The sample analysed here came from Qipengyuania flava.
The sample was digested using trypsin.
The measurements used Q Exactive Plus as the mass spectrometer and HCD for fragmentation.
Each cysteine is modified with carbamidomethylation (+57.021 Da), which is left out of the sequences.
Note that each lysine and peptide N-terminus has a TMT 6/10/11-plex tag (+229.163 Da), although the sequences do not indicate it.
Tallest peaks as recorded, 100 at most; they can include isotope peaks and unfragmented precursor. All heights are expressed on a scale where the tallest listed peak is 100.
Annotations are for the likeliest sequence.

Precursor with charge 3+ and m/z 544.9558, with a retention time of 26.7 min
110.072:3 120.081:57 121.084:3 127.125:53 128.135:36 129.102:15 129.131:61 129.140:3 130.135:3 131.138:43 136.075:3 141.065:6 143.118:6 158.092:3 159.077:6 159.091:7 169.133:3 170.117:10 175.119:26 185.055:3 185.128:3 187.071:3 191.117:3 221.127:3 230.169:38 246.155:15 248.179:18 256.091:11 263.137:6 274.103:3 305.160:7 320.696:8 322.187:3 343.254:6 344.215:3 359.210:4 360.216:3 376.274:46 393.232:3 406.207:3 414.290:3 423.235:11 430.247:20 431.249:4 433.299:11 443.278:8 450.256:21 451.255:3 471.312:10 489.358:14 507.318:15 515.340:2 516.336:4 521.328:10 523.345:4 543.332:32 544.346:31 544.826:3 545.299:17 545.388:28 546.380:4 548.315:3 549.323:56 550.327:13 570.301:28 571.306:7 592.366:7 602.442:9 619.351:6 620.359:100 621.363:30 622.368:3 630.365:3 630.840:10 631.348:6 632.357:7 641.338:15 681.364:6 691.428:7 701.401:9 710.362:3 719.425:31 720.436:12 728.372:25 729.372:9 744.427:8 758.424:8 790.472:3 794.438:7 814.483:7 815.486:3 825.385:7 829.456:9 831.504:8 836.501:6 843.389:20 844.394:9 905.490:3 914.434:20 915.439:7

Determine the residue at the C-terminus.
Arginine, i.e. R.

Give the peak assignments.
- y1 +R, 175.119
- y2 +F, 322.187
- y3 +T, 423.235
- y4 +F, 570.301
- y5 +A, 641.338
- y6 +S, 728.372
- y7 +D, 843.389
- y8 +A, 914.434
- b1 +Y, 393.232
- b2 +G, 450.256
- b3 +V, 549.323
- b4 +A, 620.359
- b5 +V, 719.425
- b6 +A, 790.472
- b7 +D, 905.490
- y1-NH3, 158.092
- y2-NH3, 305.160
- y3-NH3, 406.207
- y6-H2O, 710.362
- y7-H2O, 825.385
- a3, 521.328
- a4, 592.366
- a5, 691.428
- internal SA-H2O, 141.065
- internal SA, 159.077
- internal AD, 187.071
- internal ADS-H2O, 256.091
- internal ADS, 274.103
- imm F, 120.081
- imm Y, 136.075
- cleaved tag, 230.169
- reporter ion, 127.125
- reporter ion, 128.135
- reporter ion, 129.131
- reporter ion, 129.140
- reporter ion, 130.135
- reporter ion, 131.138
- imm F M+1, 121.084
- b2 M+1, 451.255
- b3 M+1, 550.327
- y4 M+1, 571.306
- b4 M+1, 621.363
- b4 M+2, 622.368
- y6 M+1, 729.372
- y7 M+1, 844.394
- y8 M+1, 915.439

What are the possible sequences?
YGVAVADSAFTFR - near certain

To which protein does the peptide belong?
Outer membrane lipoprotein carrier protein LolA (D0Y83_04185, A0A5P6N989), residues 198 to 210 (not unique: other genes encoding it, 1).